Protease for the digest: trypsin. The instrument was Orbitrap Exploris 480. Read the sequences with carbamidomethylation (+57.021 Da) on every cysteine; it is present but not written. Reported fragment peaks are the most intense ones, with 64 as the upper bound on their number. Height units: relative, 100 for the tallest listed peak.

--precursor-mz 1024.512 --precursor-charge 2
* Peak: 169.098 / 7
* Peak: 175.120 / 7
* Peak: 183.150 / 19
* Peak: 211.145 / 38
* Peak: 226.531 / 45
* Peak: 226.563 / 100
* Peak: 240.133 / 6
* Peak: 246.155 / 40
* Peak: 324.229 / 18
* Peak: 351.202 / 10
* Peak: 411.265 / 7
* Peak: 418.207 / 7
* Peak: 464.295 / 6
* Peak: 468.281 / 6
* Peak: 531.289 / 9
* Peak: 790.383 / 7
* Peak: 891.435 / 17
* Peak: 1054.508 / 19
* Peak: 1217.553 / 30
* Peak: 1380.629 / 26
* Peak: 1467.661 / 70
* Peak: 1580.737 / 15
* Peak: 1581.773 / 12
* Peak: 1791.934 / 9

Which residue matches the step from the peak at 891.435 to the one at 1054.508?
Observed difference: 163.073. Matching residue: tyrosine (Y). Residue mass: 163.063.

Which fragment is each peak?
175.12 y1 +R; 246.16 y2 +A; 418.21 y4 +GD; 531.29 y5 +I; 790.38 y7 +QM; 891.44 y8 +T; 1054.51 y9 +Y; 1217.55 y10 +Y; 1380.63 y11 +Y; 1467.66 y12 +S; 1580.74 y13 +I; 468.28 b5; 169.10 b2-H2O; 240.13 b3-H2O; 183.15 internal PL-CO; 211.15 internal PL; 324.23 internal PLI

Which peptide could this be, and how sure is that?
VSAPLISYYYTQMIGDAR [almost certain, 99%]